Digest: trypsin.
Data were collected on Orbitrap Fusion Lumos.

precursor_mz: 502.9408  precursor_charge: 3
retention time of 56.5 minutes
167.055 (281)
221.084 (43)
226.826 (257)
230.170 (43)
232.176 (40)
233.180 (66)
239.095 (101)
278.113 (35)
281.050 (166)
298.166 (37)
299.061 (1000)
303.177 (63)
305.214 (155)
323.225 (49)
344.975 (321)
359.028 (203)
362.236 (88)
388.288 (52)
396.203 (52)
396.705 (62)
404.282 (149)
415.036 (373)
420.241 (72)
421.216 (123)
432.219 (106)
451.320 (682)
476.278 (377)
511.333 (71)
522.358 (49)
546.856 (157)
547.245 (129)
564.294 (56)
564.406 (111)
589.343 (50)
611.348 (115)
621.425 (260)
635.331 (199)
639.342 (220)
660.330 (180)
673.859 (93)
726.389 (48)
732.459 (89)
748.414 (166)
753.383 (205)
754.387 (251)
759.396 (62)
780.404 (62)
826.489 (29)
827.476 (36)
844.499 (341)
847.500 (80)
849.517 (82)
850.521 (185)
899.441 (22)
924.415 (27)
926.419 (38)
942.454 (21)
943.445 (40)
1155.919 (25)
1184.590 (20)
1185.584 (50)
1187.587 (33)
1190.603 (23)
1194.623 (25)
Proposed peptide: [TMTpro]-N[Deamidated]GSALVIDEAGR
Chance of being right: 90%
Mods: a TMTpro tag on the N-terminus and deamidation on N1
Elemental formula: C57[13C]7H108N16[15N]2O23
Source protein: DNA-directed RNA polymerase subunit beta' (rpoC, Q6MJ10)
Location: 965-976
Stretches of unproven order: G2-S3, A10-R12
Ions assigned: 303.177: y3 | 305.214: cleaved tag | 420.241: b1 | 432.219: y4 | 547.245: y5 | 564.294: b3 | 635.331: b4 | 660.330: y6 | 748.414: b5 | 759.396: y7